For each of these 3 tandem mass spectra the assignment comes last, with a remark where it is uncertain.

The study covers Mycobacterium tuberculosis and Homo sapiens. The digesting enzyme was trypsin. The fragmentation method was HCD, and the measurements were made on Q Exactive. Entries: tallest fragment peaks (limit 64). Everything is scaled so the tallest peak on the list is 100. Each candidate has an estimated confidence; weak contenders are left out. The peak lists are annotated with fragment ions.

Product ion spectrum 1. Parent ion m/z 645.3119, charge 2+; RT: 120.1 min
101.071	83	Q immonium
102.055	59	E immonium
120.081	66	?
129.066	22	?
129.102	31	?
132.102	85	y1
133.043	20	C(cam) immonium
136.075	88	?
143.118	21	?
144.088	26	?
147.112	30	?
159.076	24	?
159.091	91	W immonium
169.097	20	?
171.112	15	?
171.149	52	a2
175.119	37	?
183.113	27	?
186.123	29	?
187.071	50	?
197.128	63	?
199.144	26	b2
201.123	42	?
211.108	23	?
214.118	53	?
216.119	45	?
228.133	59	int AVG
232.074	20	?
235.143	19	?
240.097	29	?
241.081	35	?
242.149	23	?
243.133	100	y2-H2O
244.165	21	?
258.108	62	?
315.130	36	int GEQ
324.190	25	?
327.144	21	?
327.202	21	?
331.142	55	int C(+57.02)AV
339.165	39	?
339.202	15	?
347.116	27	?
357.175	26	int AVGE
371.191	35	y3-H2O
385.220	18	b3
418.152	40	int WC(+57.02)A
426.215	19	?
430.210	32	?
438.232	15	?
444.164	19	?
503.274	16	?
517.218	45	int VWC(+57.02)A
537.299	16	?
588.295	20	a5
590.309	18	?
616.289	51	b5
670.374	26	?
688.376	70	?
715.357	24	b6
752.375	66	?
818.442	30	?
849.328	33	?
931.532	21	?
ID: VVWC(+57.02)AVGEQEL 99%
Calculated monoisotopic mass: 1288.6122 Da
Precursor error: -2.3 ppm
Matched intensity: 39%
Bond coverage: 5 of 10
Specificity: one end was not made by the enzyme

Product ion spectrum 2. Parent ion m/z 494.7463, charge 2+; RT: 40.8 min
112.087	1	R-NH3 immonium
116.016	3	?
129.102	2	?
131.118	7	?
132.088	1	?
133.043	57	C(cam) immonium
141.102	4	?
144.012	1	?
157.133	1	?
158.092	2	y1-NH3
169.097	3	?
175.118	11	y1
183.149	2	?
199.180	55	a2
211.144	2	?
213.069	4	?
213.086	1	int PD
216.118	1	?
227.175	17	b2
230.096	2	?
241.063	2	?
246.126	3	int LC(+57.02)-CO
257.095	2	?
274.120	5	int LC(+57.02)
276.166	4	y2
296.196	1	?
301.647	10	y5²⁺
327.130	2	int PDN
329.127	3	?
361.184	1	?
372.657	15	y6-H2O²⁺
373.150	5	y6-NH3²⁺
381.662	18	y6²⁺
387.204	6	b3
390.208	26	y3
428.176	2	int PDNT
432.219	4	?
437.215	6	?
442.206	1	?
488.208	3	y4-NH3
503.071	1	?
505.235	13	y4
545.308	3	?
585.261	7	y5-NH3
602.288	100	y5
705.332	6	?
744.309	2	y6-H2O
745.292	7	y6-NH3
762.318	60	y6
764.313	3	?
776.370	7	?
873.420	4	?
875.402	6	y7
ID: LLC(+57.02)PDNTR 99%
Calculated monoisotopic mass: 987.4808 Da
Precursor error: -2.7 ppm
Matched intensity: 85%
Bond coverage: 7 of 7
Specificity: one end was not made by the enzyme

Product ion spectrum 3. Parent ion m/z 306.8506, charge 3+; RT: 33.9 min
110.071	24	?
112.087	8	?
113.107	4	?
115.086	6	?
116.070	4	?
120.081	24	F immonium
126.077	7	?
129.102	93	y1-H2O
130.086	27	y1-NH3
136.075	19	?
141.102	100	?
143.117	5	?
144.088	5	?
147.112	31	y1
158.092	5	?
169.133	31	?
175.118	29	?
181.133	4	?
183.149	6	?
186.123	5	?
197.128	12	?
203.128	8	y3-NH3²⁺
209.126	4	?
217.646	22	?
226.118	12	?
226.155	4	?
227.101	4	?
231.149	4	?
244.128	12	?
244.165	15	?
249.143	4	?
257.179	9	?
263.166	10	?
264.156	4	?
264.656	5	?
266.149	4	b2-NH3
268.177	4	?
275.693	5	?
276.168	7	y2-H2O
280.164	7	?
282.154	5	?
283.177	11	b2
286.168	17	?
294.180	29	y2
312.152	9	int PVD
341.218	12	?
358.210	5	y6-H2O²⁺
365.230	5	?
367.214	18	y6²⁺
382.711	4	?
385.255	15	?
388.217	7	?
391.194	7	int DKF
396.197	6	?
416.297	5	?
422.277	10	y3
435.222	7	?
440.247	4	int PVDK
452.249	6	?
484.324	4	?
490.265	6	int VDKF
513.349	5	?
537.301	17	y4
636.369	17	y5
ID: K(+57.02)PVDKFK 50% / (+57.02)-KPVDKFK 40%
The site of the modification is ambiguous.